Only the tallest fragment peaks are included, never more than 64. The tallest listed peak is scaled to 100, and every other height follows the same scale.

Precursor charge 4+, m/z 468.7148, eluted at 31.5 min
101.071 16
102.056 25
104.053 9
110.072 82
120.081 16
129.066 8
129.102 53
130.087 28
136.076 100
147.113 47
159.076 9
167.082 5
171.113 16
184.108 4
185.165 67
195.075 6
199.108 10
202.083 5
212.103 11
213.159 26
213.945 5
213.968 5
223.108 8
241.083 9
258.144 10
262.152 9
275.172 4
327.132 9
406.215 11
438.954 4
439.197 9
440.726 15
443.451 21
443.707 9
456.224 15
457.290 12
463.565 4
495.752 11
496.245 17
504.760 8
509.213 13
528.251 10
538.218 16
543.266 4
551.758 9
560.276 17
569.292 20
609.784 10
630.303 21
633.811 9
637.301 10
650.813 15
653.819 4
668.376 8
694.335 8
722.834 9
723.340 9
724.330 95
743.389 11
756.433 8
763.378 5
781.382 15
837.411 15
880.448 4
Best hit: TPNDGSYEQHISHMQK, 0.99
Mods: none
Elemental formula: C78H118N24O28S
Calculated mass: 1870.8268 Da
Bonds covered: 13 of 15
Neutral mass: 1870.830 Da
Stretches of unproven order: N3-D4, Y7-E8
Peak assignments: 101.071 [Q immonium], 102.056 [E immonium], 104.053 [M immonium], 110.072 [H immonium], 129.102 [y1-H2O], 130.087 [y1-NH3], 136.076 [Y immonium], 147.113 [y1], 171.113 [a2], 184.108 [int. PN-CO], 199.108 [b2], 212.103 [int. PN], 258.144 [y2-NH3], 275.172 [y2], 327.132 [int. PND], 406.215 [y3], 440.726 [y7++], 443.451 [y15++++], 495.752 [y8-H2O++], 496.245 [y8-NH3++], 504.760 [y8++], 543.266 [y4], 560.276 [y9-H2O++], 630.303 [y5], 650.813 [y10++], 694.335 [y11++], 722.834 [y12++], 723.340 [y12++ iso1], 743.389 [y6], 880.448 [y7]

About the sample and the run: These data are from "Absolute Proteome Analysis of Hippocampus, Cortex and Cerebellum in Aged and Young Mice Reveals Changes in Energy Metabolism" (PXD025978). Sample source (organism): Mus musculus. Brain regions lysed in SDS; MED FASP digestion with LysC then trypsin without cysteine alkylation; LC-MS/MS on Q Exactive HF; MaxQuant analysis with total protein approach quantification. Sample details: strain: C57BL/10J; extract: SDS lysate, MED FASP LysC and trypsin digest. The proteins underwent trypsin digestion. How were the spectra acquired? On Q Exactive HF, using HCD.